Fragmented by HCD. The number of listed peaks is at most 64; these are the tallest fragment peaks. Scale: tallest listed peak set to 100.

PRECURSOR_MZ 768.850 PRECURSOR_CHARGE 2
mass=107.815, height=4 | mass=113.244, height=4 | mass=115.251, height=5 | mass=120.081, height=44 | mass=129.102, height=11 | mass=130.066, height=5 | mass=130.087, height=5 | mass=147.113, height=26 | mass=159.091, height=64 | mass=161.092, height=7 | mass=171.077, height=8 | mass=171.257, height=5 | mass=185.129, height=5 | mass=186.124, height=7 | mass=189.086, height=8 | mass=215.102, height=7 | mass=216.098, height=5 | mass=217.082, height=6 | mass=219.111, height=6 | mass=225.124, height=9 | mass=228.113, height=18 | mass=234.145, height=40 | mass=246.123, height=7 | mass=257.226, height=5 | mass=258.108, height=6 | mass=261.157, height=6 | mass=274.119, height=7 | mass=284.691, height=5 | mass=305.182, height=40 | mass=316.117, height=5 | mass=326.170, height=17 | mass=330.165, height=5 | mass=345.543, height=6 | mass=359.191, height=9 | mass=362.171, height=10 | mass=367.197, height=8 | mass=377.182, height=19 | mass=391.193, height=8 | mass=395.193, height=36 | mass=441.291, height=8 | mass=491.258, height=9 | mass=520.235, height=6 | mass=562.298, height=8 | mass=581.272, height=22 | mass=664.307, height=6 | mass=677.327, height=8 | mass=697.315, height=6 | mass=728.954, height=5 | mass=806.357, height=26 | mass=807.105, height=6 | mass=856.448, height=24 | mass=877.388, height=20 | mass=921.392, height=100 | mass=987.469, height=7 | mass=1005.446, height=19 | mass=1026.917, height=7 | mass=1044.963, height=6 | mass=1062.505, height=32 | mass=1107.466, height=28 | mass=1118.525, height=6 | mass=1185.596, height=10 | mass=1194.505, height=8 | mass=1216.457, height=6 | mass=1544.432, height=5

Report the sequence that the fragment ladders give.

A neutral mass of 1535.685 Da follows from the precursor at m/z 768.850 with charge 2+.

The y-ion series, read from the C-terminus, with a start of 19.018 (water plus a proton):
y1 147.113: +128.095 = K
y2 234.145: +87.032 = S
y3 305.182: +71.037 = A
y4 491.258: +186.076 = W
y5 562.298: +71.040 = A
y6 677.327: +115.029 = D
y7 806.357: +129.030 = E
y8 921.392: +115.035 = D
y9 1107.466: +186.074 = W
y10 1194.505: +87.039 = S
What remains between the final y ion and the whole peptide (MH+)? 342.19 = maybe R + W; order not shown

These steps get as far as <gap 342.19>SWDEDAWASK, leaving the gaps open.

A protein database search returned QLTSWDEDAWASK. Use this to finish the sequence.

QLT accounts for the 342.19 gap (calc. 342.190).
Its calculated mass is 1535.689 Da, and the precursor gives 1535.685.

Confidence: 99%
Ions assigned:
ion	m/z
y(1)-H2O+	129.102
y(1)-NH3+	130.087
y(1)+	147.113
immonium W	159.091
internal TS-CO	161.092
internal TS-H2O	171.077
internal TS	189.086
b(2)-NH3+	225.124
y(2)+	234.145
internal SW-CO	246.123
internal SW	274.119
y(3)+	305.182
b(3)-NH3+	326.170
y(6)-H2O++	330.165
y(4)+	491.258
y(5)+	562.298
y(6)+	677.327
y(7)+	806.357
y(8)+	921.392
y(9)+	1107.466
y(10)+	1194.505